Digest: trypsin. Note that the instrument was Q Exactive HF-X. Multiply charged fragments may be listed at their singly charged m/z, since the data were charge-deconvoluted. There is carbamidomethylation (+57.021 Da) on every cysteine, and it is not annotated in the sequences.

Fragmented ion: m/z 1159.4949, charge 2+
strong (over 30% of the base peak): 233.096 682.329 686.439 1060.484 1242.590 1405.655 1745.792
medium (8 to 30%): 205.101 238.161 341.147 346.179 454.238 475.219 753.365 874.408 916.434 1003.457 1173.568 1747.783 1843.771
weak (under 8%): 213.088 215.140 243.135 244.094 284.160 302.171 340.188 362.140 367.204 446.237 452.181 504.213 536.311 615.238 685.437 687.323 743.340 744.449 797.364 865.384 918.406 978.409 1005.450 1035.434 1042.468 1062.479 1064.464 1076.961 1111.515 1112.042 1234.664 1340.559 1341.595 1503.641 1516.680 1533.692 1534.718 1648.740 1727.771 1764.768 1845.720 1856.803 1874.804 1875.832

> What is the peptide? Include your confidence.
TMIEPDQYS[Phospho]LGSYAPMSEGR[Label:13C(6)]
How sure: 99%

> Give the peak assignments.
  205.101 a2
  213.088 internal PD
  215.140 internal IE-28
  233.096 b2
  238.161 y2
  243.135 internal IE
  244.094 internal DQ
  340.188 internal IEP
  341.147 internal PDQ
  346.179 b3
  367.204 y3
  454.238 y4
  475.219 b4
  504.213 internal PDQY
  682.329 y6
  753.365 y7
  916.434 y8
  1003.457 y9
  1042.468 y10-18
  1060.484 y10
  1173.568 y11
  1242.590 y12-98
  1340.559 y12
  1405.655 y13-98
  1503.641 y13
  1648.740 y15-98
  1745.792 y16-98
  1843.771 y16

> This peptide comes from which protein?
Rap guanine nucleotide exchange factor 2 (RAPGEF2, Q9Y4G8), residues 1193 to 1212.

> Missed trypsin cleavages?
Zero missed sites.

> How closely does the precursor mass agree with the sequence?
A theoretical m/z of 1159.4942 puts the error at +0.6 ppm.